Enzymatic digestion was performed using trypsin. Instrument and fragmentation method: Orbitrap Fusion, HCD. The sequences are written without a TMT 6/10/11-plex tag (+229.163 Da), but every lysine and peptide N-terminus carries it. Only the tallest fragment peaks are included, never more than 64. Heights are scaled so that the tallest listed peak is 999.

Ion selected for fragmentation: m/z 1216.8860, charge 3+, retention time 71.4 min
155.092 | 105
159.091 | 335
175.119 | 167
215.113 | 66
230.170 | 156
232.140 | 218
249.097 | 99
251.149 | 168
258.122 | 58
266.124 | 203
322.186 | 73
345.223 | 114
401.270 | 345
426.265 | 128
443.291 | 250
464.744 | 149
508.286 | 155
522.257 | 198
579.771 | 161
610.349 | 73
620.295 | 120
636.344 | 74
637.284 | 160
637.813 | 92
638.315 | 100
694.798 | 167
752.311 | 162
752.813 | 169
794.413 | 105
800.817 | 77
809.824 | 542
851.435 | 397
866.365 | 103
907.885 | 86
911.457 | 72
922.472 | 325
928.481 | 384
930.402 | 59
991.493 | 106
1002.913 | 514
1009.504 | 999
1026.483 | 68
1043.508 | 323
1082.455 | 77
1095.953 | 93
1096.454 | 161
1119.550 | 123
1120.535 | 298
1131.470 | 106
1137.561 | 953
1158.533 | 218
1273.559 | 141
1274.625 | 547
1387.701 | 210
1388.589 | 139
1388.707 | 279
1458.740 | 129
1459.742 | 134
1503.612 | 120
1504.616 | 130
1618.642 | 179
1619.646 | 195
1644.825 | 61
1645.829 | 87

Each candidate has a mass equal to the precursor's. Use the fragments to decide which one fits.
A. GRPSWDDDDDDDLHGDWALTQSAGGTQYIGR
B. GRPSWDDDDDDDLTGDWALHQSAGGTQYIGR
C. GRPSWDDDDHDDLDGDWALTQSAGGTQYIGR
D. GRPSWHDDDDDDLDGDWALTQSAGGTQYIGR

B = GRPSWDDDDDDDLTGDWALHQSAGGTQYIGR.

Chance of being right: 0.99
Fragment annotation: 159.091 is W immonium, 175.119 is y1, 215.113 is y2-17, 230.170 is tag ion, 232.140 is y2, 251.149 is internal LH, 258.122 is internal WA, 266.124 is internal HQ, 322.186 is internal ALH, 345.223 is y3, 426.265 is b2-17, 443.291 is b2, 464.744 is b6^2+, 508.286 is y4, 522.257 is b7^2+, 579.771 is b8^2+, 610.349 is b4-17, 636.344 is y5, 637.284 is b9^2+, 637.813 is y12^2+, 638.315 is y12^2+ M+1, 694.798 is b10^2+, 752.311 is b11^2+, 752.813 is b11^2+ M+1, 794.413 is y7, 800.817 is b12-18^2+, 809.824 is b12^2+, 851.435 is y8, 866.365 is b13^2+, 907.885 is b14-18^2+, 911.457 is b6-17, 922.472 is y9, 928.481 is b6, 991.493 is y10-18, 1002.913 is b16^2+, 1009.504 is y10, 1026.483 is b7-17, 1043.508 is b7, 1095.953 is b17^2+, 1096.454 is b17^2+ M+1, 1119.550 is y11-18, 1120.535 is y11-17, 1131.470 is b18^2+, 1137.561 is y11, 1158.533 is b8, 1273.559 is b9, 1274.625 is y12, 1387.701 is y13, 1388.589 is b10, 1388.707 is y13 M+1, 1458.740 is y14, 1459.742 is y14 M+1, 1503.612 is b11, 1504.616 is b11 M+1, 1618.642 is b12, 1619.646 is b12 M+1, 1644.825 is y15, 1645.829 is y15 M+1